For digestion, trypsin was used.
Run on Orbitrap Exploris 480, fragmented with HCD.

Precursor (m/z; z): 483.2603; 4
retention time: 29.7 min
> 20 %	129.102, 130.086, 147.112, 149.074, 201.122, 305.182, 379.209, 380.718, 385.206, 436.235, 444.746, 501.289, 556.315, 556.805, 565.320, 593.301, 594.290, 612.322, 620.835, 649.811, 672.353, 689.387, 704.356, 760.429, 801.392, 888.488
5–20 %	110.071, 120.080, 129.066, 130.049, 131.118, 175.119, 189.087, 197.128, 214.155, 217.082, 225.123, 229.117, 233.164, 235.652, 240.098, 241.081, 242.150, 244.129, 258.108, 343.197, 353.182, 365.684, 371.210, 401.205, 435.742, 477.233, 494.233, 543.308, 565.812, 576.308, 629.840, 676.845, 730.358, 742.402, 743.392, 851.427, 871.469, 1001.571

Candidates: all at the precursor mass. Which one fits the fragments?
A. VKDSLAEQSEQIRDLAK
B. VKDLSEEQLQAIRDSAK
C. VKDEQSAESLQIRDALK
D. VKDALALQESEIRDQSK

Candidate B, VKDLSEEQLQAIRDSAK.

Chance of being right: 99%
What each peak is:
m/z 147.112: y1
m/z 305.182: y3
m/z 576.308: y5
m/z 689.387: y6
m/z 760.429: y7
m/z 380.718: y7²⁺
m/z 888.488: y8
m/z 444.746: y8²⁺
m/z 1001.571: y9
m/z 501.289: y9²⁺
m/z 565.320: y10²⁺
m/z 629.840: y11²⁺
m/z 343.197: b3
m/z 543.308: b5
m/z 672.353: b6
m/z 801.392: b7
m/z 401.205: b7²⁺
m/z 129.102: y1-H2O
m/z 130.086: y1-NH3
m/z 201.122: y2-NH3
m/z 871.469: y8-NH3
m/z 435.742: y8-H2O²⁺
m/z 436.235: y8-NH3²⁺
m/z 556.315: y10-H2O²⁺
m/z 556.805: y10-NH3²⁺
m/z 620.835: y11-H2O²⁺
m/z 189.087: internal SE-CO
m/z 214.155: internal QL-CO
m/z 217.082: internal SE
m/z 229.117: internal DL
m/z 240.098: internal EQ-H2O
m/z 242.150: internal QL
m/z 244.129: internal KD
m/z 258.108: internal EQ